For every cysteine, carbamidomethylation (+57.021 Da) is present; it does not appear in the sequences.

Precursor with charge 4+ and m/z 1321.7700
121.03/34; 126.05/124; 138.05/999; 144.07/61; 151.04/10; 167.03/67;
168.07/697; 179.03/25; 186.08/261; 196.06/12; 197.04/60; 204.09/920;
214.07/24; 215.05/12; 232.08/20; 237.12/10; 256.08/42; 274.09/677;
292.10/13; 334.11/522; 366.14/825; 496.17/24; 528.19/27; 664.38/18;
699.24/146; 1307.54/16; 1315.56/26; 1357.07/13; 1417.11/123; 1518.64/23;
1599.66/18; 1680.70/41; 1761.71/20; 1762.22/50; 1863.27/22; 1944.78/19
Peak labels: nothing assigned
Hits: unassigned
Precursor neutral mass: 5283.051 Da

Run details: The material is from Equus caballus. Recorded for this sample: material: pregnant mare serum gonadotropin product; product: company D. Peptides were produced with trypsin as the protease. Instrument = Q Exactive.